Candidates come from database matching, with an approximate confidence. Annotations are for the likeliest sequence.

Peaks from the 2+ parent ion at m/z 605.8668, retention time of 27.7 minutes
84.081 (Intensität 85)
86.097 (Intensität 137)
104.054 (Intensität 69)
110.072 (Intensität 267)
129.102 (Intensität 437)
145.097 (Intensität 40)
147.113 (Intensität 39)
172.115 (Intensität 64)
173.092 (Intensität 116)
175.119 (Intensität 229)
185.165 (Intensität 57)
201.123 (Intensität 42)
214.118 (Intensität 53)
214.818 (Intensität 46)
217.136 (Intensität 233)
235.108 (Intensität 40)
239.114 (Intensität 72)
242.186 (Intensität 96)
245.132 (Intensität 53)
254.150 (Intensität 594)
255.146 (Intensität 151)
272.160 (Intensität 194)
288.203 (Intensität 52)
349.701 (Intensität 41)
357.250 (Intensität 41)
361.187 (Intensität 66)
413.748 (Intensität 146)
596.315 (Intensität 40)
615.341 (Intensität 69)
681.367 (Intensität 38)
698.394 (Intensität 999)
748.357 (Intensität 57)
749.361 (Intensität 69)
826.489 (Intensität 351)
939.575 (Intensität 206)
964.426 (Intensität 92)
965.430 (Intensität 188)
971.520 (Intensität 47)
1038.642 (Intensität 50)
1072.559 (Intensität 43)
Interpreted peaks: 84.081 = K-NH3 immonium, 86.097 = L/I immonium, 145.097 = a2+, 173.092 = b2+, 175.119 = y1+, 201.123 = int. TV, 242.186 = int. IK, 254.150 = b3-H2O+, 272.160 = b3+, 288.203 = y2+, 349.701 = y6++, 413.748 = y7++, 681.367 = y6-NH3+, 698.394 = y6+, 826.489 = y7+, 939.575 = y8+, 1038.642 = y9+
Best hit: ATVIKPNQAIR
Assignment confidence: 99%
Modifications: none
Formula: C53H95N17O15
Precursor mass error: -0.3 ppm
Cleavages seen: 6 of 10
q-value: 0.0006

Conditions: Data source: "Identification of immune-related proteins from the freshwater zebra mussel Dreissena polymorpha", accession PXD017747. organism=Dreissena polymorpha. Digestion: trypsin. Instrument | Q Exactive HF.